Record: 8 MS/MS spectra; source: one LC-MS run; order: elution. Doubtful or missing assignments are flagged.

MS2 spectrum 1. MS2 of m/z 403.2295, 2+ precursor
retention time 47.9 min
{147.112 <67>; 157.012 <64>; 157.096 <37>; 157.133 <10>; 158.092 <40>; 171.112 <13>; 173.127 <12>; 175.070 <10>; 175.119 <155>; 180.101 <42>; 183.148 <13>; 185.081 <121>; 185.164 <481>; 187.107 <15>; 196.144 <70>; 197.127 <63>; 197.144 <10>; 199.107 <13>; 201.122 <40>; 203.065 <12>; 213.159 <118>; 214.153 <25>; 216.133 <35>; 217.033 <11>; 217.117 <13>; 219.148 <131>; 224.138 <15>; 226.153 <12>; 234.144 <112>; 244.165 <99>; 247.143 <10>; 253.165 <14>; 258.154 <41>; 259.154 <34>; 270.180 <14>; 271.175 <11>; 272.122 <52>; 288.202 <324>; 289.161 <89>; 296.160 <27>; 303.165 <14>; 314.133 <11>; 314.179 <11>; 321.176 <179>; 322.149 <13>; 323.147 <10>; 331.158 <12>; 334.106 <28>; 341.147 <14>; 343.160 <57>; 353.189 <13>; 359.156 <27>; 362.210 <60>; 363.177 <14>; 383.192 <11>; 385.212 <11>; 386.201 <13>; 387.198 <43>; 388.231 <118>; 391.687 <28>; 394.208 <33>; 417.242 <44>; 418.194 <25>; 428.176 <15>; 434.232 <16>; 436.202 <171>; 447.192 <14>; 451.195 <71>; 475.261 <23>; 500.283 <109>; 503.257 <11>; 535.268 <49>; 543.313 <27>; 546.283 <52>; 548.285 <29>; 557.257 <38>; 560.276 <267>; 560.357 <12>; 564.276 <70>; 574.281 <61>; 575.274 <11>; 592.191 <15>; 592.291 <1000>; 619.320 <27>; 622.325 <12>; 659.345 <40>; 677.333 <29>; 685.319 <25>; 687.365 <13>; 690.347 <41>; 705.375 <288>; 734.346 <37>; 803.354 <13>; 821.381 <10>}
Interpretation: VLGVDSSK selected as M+1
How sure: 0.99
Alternatives: none in contention
Fragment annotation: 147.11 (y1), 157.10 (internal GV), 171.11 (internal LG), 175.07 (internal SS), 185.16 (a2), 203.07 (internal DS), 213.16 (b2), 216.13 (y2-H2O), 217.12 (y2-NH3), 234.14 (y2), 270.18 (b3), 272.12 (internal GVD), 303.17 (y3-H2O), 321.18 (y3), 353.19 (y7 2+), 359.16 (internal GVDS), 394.21 (precursor-NH3 2+), 418.19 (y4-H2O), 436.20 (y4), 535.27 (y5), 574.28 (y6-H2O), 592.29 (y6), 687.37 (y7-H2O), 705.38 (y7)

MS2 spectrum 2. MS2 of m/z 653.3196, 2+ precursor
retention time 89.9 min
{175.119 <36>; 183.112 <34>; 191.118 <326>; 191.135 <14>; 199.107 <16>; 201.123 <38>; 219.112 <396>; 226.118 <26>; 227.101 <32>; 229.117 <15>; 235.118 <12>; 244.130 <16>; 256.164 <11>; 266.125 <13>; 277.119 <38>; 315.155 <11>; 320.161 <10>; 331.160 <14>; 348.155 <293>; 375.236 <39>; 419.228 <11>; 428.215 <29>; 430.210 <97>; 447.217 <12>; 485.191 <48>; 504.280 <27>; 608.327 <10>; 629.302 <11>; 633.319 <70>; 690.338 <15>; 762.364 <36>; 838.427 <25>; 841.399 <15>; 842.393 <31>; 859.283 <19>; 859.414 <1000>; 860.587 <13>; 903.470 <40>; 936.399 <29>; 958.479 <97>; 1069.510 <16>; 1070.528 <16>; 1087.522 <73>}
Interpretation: AFEVPEEE[+14.0157]VSR
How sure: 0.45
Alternatives: AFEVPEEEVSR[+14.0157], 0.05
These differ only in where the modification sits.
Fragment annotation (first sequence): 175.12 (y1), 191.12 (a2), 199.11 (internal PE-CO), 201.12 (internal EV-CO), 219.11 (b2), 227.10 (internal PE), 229.12 (internal EV), 277.12 (internal FE), 320.16 (a3), 348.16 (b3), 430.21 (y7 2+), 504.28 (y4), 633.32 (y5), 762.36 (y6), 841.40 (y7-H2O), 842.39 (y7-NH3), 859.41 (y7), 958.48 (y8), 1069.51 (y9-H2O), 1087.52 (y9)

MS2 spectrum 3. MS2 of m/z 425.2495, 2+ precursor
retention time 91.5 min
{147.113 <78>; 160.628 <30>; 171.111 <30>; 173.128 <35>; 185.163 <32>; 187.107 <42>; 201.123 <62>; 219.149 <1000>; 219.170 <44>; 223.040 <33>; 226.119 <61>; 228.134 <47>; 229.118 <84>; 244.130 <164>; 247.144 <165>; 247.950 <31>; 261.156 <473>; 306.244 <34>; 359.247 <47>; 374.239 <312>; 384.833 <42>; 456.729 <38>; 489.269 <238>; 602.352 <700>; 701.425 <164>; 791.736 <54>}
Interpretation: FVIDINK selected as M+1
How sure: 0.99
Alternatives: none in contention
Fragment annotation: 147.11 (y1), 201.12 (internal ID-CO), 219.15 (a2), 228.13 (internal IN), 229.12 (internal ID), 244.13 (y2-NH3), 247.14 (b2), 261.16 (y2), 374.24 (y3), 489.27 (y4), 602.35 (y5), 701.43 (y6)

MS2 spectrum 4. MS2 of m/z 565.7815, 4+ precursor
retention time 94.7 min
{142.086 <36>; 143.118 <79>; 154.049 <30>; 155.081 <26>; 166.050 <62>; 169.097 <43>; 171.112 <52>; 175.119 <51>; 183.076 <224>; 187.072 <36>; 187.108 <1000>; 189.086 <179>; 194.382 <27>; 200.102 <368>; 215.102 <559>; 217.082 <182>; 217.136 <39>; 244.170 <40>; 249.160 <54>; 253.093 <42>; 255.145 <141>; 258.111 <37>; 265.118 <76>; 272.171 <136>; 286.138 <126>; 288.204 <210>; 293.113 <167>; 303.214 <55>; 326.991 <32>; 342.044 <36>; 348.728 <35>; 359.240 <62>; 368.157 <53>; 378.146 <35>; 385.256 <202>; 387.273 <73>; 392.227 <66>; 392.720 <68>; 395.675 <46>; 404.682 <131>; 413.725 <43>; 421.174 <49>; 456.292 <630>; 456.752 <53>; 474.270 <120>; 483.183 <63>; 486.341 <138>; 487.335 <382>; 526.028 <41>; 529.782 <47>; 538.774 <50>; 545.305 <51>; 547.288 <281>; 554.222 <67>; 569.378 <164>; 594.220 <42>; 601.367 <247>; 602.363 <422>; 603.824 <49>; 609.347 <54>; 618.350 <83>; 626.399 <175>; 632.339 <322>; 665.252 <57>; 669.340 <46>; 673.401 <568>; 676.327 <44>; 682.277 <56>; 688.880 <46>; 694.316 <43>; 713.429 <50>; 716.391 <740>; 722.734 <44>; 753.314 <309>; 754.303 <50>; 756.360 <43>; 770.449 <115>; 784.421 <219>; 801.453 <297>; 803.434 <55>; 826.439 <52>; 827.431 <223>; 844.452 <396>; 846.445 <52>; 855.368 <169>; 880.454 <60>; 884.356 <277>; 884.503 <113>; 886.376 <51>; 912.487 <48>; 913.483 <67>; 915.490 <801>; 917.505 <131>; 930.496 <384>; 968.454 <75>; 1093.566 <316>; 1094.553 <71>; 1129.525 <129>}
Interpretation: AQSEHDAMIALYEQADALRK
How sure: 0.90
Alternatives: none in contention
Fragment annotation: 183.08 (b2-NH3), 200.10 (b2), 244.17 (y4 2+), 258.11 (internal ADA), 303.21 (y2), 392.23 (y7-H2O 2+), 392.72 (y7-NH3 2+), 421.17 (internal YEQ), 456.75 (y8-H2O 2+), 487.34 (y4), 538.77 (y9-NH3 2+), 547.29 (y9 2+), 602.36 (y5), 603.82 (y10 2+), 673.40 (y6), 784.42 (y7-NH3), 801.45 (y7), 912.49 (y8-H2O), 913.48 (y8-NH3), 930.50 (y8), 1093.57 (y9)

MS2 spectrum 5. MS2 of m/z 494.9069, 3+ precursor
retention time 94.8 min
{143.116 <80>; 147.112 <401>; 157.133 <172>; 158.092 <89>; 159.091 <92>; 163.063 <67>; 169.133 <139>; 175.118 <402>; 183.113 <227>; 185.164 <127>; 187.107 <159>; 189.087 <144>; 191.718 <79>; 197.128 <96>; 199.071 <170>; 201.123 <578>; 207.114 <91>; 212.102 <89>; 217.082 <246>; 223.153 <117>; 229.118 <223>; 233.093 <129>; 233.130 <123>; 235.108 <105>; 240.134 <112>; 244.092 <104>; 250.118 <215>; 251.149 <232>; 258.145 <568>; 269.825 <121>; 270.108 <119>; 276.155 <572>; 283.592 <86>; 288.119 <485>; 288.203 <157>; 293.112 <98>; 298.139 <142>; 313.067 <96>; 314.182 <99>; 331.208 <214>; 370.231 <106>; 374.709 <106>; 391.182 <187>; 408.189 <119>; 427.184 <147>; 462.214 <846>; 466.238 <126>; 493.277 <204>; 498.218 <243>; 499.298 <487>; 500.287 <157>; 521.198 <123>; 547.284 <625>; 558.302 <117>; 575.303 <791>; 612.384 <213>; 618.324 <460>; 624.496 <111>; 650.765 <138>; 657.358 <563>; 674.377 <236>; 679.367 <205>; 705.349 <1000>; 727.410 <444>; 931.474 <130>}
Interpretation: EVSEAYEVLADEK selected as M+1
How sure: 0.99
Alternatives: none in contention
Fragment annotation: 147.11 (y1), 201.12 (a2), 229.12 (b2), 258.15 (y2-H2O), 270.11 (internal SEA-H2O), 276.16 (y2), 288.12 (internal SEA), 298.14 (b3-H2O), 391.18 (y3), 427.18 (b4-H2O), 462.21 (y4), 498.22 (b5-H2O), 575.30 (y5), 674.38 (y6)

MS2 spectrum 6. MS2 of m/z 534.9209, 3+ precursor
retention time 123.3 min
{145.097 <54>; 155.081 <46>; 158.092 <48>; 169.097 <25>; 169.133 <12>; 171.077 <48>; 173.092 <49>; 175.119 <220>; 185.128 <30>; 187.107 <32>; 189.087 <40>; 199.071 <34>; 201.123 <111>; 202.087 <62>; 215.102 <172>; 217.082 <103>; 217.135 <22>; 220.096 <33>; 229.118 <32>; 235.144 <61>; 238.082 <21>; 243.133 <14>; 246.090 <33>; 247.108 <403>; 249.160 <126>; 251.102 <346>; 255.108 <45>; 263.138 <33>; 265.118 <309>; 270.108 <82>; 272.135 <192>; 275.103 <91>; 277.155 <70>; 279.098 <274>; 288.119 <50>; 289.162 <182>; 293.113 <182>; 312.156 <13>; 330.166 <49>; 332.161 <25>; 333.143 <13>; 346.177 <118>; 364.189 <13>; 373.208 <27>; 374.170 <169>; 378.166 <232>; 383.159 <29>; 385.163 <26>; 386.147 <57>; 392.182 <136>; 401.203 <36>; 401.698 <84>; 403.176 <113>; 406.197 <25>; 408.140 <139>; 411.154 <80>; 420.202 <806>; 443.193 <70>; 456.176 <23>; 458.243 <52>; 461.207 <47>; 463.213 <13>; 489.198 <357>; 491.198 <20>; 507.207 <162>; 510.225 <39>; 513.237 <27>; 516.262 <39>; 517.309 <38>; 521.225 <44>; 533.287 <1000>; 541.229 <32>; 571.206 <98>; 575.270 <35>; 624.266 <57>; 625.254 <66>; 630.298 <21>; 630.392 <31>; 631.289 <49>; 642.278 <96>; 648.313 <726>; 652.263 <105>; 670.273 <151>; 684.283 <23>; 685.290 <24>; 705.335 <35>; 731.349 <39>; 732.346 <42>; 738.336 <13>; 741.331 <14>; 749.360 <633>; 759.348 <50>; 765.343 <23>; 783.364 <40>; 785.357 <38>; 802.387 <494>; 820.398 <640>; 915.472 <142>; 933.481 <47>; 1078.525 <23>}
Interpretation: unknown

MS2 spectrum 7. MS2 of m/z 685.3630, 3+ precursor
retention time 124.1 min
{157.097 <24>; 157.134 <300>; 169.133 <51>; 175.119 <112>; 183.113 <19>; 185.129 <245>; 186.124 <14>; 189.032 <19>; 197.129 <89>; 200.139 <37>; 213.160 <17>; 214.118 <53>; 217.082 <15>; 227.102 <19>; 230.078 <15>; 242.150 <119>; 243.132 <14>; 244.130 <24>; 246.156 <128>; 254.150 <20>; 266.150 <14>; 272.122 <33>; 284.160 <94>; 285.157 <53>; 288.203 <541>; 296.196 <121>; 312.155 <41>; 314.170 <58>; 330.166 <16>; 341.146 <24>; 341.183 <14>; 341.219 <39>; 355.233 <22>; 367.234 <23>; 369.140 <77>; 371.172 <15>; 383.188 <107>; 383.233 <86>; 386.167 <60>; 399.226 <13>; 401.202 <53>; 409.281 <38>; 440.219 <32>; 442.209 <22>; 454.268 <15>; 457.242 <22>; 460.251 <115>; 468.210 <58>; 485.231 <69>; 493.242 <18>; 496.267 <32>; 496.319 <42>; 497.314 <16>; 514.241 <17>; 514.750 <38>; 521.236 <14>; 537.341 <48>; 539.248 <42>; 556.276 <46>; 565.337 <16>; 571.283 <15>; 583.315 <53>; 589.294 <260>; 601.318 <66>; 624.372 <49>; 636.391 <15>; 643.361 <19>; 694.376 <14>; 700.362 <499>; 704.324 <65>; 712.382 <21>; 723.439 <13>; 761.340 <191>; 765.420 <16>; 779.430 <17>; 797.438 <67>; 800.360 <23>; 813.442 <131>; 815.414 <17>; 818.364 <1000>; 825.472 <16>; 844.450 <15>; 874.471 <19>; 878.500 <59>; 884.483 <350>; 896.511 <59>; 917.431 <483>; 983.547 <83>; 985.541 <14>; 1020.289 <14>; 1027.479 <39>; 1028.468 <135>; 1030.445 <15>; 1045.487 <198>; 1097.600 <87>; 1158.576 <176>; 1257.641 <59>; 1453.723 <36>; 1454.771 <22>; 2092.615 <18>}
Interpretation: unidentified

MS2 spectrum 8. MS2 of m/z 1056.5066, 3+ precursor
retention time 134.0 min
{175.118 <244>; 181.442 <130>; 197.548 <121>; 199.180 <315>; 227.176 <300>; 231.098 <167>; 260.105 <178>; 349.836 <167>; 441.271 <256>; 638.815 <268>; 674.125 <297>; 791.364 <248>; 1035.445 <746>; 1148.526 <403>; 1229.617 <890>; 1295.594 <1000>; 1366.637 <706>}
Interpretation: TEIDAKIEITDPSQMQAFLDEEENMLR selected as M+1
How sure: 0.90
Alternatives: none in contention
Fragment annotation: 175.12 (y1), 231.10 (b2), 260.11 (internal QM), 791.36 (y6), 1035.45 (y8), 1148.53 (y9), 1229.62 (b11), 1295.59 (y10), 1366.64 (y11)

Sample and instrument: Peptides were generated by digestion with trypsin. These are HCD spectra acquired on Q Exactive.